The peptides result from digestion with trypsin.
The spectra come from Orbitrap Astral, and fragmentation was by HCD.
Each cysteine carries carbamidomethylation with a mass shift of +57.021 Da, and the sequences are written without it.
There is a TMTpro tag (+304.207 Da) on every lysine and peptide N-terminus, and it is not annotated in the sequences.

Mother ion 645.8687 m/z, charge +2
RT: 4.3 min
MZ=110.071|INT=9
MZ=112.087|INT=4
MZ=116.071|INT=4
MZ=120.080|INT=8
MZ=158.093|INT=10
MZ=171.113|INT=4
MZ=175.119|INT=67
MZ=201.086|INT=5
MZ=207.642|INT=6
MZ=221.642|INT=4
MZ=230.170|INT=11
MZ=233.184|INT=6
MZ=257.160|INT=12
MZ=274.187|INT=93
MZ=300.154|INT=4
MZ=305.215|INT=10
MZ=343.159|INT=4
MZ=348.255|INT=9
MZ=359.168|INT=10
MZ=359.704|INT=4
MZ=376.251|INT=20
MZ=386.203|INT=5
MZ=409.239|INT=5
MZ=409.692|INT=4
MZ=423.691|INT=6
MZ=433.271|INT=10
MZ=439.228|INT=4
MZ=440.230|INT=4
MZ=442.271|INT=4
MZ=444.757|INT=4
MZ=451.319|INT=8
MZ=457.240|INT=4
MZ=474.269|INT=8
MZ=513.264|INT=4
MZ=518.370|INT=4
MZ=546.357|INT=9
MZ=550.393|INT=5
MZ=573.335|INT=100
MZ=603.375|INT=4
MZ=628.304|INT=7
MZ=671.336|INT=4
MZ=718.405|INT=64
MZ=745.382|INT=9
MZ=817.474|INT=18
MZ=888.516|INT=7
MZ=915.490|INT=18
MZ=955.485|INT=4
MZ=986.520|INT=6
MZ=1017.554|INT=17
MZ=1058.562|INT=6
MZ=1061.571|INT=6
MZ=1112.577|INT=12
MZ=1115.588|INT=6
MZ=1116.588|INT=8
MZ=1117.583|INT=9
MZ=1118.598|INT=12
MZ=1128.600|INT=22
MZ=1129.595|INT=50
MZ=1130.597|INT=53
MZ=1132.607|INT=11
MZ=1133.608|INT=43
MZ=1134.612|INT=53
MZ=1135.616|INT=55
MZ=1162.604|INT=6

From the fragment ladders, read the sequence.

A precursor at m/z 645.8687 with charge 2+ means a neutral mass of 1289.723 Da.

y ions in order from the C-terminus, measured from water plus a proton (19.018):
y1 175.119: +156.101 = R
y2 274.187: +99.068 = V
y4 474.269: +200.082 = a gap, perhaps A + E
y5 573.335: +99.066 = V
y7 745.382: +172.047 = a gap, perhaps D + G
y9 915.490: +170.108 = a gap, perhaps A + V, or G + L/I
Whole peptide (MH+) minus the last y ion: 375.24 = A with the terminal +304.21

b ladder as read from the N-terminus, with a proton (1.007) as the base:
b1 376.251: +375.244 = A with the terminal +304.21
b2 433.271: +57.020 = G
b3 546.357: +113.086 = L/I
b4 603.375: +57.018 = G
b5 718.405: +115.030 = D
b6 817.474: +99.069 = V
b7 888.516: +71.042 = A
b8 1017.554: +129.038 = E
The whole peptide (MH+ - H2O) lies 255.17 above the last b ion, matching a gap, perhaps R + V

AGLGDVAEVR, calculated mass 1289.726 Da, is the peptide that was matched. The ladders do not distinguish L from I.

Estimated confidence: secure
Assignments: 112.087 [R-NH3 immonium] | 158.093 [y1-NH3] | 171.113 [internal GL] | 175.119 [y1] | 201.086 [internal AE] | 257.160 [y2-NH3] | 274.187 [y2] | 300.154 [internal VAE] | 305.215 [intact tag] | 343.159 [internal GLGD] | 348.255 [a1] | 376.251 [b1] | 386.203 [y3-NH3] | 433.271 [b2] | 457.240 [y4-NH3] | 474.269 [y4] | 546.357 [b3] | 573.335 [y5] | 603.375 [b4] | 671.336 [y6-NH3] | 718.405 [b5] | 745.382 [y7] | 817.474 [b6] | 888.516 [b7] | 915.490 [y9] | 1017.554 [b8]